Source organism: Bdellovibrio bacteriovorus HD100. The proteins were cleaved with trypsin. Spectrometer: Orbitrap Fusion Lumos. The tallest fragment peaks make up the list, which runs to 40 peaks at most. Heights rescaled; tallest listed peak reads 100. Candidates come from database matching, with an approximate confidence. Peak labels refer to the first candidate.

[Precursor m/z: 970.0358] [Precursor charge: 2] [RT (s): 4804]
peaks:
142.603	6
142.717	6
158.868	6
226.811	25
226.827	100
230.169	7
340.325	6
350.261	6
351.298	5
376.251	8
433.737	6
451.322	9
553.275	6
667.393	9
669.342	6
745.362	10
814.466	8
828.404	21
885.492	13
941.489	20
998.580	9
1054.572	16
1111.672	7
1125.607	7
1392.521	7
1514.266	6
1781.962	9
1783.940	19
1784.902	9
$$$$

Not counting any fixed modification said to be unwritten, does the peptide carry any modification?
Yes, the peptide has a TMTpro tag on the N-terminus and a TMTpro tag on K12.

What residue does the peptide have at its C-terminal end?
Lysine [K].

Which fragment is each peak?
451.322 y1 +K(tmtpro), 667.393 y3 +ES, 814.466 y4 +F, 885.492 y5 +A, 998.580 y6 +L, 1111.672 y7 +L, 376.251 b1 +(tmtpro)-A, 828.404 b5, 941.489 b6 +L, 1054.572 b7 +L, 1125.607 b8 +A

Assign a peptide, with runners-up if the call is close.
(tmtpro)-ASSYDLLAFESK(tmtpro)
Posterior probability: 0.99